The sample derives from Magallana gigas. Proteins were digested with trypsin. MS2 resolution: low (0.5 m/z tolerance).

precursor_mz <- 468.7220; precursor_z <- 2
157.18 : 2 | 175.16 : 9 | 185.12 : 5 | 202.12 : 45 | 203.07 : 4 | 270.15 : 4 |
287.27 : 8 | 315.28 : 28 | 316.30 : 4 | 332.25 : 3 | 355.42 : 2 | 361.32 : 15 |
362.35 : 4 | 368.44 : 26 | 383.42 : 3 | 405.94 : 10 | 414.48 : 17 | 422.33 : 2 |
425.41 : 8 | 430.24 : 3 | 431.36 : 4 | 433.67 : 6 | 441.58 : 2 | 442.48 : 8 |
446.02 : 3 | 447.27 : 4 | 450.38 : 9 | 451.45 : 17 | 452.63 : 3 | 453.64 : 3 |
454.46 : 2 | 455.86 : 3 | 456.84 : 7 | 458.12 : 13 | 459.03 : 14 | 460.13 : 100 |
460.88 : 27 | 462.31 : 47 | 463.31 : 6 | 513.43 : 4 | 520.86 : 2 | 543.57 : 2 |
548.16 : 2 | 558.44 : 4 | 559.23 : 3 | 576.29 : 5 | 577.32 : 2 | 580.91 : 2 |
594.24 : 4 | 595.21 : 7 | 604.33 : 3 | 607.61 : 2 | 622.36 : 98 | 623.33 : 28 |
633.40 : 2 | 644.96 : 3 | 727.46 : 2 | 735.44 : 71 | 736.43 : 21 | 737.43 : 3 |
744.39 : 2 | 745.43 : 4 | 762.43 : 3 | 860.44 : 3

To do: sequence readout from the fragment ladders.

The neutral mass calculated from the precursor m/z 468.7220 and charge 2+ is 935.429 Da.

y series read C-terminus first; origin at water plus a proton (19.018):
y1 175.16: +156.14 = R
y2 361.32: +186.16 = W
y3 462.31: +100.99 = T
y4 622.36: +160.05 = C(+57.02)
y5 735.44: +113.08 = L/I
What is left from the last y ion to MH+: 201.00 = a gap that fits N + S (order open)

b-ion series, N-terminus onward, starting at 1.007 (a proton):
b2 202.12: +201.11 = a gap that fits N + S (order open)
b3 315.28: +113.16 = L/I
b5 576.29: +261.01 = a gap that fits C(+57.02) + T, or F + N, or M(+15.99) + N (order open)
b6 762.43: +186.14 = W
Whole peptide (MH+, less water) minus the last b ion: 156.00 = R

What the steps support is (201.11 Da)LC[+57.0215]TWR; they leave the rest open. Any L could be I.

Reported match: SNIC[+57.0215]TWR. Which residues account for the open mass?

Gap 201.11 -> SN (201.075)
The peptide's calculated mass is 935.428 Da.

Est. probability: 99%
Fragment ions: [(460.13, "parent-H2O²⁺"), (622.36, "y4"), (735.44, "y5"), (462.31, "y3"), (202.12, "b2"), (623.33, "y4 13C"), (315.28, "b3"), (368.44, "y5²⁺"), (736.43, "y5 13C"), (361.32, "y2"), (175.16, "y1"), (425.41, "y6²⁺"), (287.27, "a3"), (463.31, "y3 13C"), (185.12, "b2-NH3"), (576.29, "b5"), (362.35, "y2 13C"), (745.43, "b6-NH3"), (447.27, "a4"), (604.33, "y4-H2O"), (762.43, "b6"), (577.32, "b5 13C"), (744.39, "b6-H2O"), (157.18, "y1-H2O")]